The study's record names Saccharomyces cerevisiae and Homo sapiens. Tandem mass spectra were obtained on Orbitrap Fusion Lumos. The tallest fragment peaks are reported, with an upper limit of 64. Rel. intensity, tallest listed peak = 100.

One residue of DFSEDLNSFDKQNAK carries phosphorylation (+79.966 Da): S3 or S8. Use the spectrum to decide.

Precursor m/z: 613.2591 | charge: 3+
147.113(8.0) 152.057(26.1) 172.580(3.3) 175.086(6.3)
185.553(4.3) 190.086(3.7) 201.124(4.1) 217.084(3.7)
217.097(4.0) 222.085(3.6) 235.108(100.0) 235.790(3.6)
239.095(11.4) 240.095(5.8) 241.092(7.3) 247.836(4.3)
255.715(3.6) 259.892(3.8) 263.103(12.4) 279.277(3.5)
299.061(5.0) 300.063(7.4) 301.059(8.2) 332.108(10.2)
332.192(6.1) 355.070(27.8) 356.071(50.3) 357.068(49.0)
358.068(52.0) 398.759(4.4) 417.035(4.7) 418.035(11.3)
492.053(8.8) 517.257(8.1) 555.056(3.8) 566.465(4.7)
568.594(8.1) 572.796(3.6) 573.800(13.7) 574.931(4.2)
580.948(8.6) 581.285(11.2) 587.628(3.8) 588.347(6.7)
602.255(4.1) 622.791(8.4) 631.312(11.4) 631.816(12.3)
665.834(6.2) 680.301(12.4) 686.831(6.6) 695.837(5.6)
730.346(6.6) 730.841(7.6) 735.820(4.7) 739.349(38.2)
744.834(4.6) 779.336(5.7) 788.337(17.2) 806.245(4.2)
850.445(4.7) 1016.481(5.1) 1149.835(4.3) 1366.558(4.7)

Take y10++ at 622.791 and y11++ at 680.301: this evidence fits S8 and not S3. The site turns out to be S8: DFSEDLNS(ph)FDKQNAK.

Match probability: 0.99
Matched peaks:
147.11 → y1+
201.12 → y2-NH3+
235.11 → a2+
263.10 → b2+
332.11 → internal SED
332.19 → y3+
517.26 → y9-H3PO4++
573.80 → y10-H3PO4++
588.35 → y5+
622.79 → y10++
631.31 → y11-H3PO4++
631.82 → y11-H3PO4++ 13C
680.30 → y11++
695.84 → y12-H3PO4++
735.82 → y12-H2O++
739.35 → y13-H3PO4++
779.34 → y13-H2O++
788.34 → y13++
850.45 → y7+